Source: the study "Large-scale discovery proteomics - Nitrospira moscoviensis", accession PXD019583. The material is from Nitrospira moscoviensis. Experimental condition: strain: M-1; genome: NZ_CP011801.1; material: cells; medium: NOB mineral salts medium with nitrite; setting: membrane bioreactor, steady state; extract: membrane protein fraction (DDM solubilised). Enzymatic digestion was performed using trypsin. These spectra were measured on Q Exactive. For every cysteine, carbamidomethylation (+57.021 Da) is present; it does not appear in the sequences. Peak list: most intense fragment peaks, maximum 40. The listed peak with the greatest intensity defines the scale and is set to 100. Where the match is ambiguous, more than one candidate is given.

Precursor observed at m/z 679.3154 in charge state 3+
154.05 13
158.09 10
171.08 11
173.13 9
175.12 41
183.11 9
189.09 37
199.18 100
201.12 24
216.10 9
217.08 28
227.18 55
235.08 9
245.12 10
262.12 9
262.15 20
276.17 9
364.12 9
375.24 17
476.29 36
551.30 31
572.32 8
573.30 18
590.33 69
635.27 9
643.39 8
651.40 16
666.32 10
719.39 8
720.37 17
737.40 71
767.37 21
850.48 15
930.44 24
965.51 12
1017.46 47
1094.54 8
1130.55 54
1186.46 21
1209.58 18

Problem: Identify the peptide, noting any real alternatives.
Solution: SEM[Oxidation]STFKDEDIFNTISR (very strong)

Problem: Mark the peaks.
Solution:
737.40 y6
590.33 y5
175.12 y1
189.09 a2
476.29 y4
217.08 b2
201.12 internal IS
1186.46 b10
262.15 y2
1209.58 y10
573.30 y5-NH3
375.24 y3
720.37 y6-NH3
850.48 y7
965.51 y8
158.09 y1-NH3
245.12 y2-NH3
276.17 internal FK
635.27 b6-CH4SO
262.12 internal FN
216.10 internal NT
364.12 b3
173.13 internal IS-CO
235.08 internal M[Oxidation]S
183.11 internal IS-H2O
572.32 y5-H2O
1094.54 y9